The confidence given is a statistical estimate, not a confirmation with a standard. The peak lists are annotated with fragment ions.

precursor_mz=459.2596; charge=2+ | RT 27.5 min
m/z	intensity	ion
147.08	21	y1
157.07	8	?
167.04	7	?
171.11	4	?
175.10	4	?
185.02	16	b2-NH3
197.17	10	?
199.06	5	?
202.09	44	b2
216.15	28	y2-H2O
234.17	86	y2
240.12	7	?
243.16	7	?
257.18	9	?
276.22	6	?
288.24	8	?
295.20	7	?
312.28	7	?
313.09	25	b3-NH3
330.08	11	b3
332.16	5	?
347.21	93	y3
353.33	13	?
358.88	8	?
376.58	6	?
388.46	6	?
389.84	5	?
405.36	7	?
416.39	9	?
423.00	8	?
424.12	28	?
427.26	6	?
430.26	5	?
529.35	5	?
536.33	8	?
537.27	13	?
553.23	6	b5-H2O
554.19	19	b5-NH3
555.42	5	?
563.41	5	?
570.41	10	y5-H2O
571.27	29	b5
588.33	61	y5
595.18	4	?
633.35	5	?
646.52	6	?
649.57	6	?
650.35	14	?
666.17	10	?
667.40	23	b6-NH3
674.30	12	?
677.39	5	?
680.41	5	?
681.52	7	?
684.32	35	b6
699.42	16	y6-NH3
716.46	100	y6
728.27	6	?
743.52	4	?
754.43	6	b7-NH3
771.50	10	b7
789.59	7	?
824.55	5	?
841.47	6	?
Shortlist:
* SNQQILSK (confident)
Modified residues: none
Intensity explained: 66%
Backbone bonds with an ion: 5 of 7
Precursor neutral mass: 916.505 Da
Order not shown by the fragments: S1-N2, Q4-I5

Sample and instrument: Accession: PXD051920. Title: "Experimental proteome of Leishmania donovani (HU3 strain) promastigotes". Source organism: Leishmania donovani. Sample conditions: strain: HU3; material: promastigote cells; time: mid-logarithmic growth phase; medium: RPMI with 10% fetal bovine serum and hemin. Proteolytic enzyme: trypsin. Which instrument? LTQ Orbitrap Velos. Fragment tolerance: 0.5 m/z.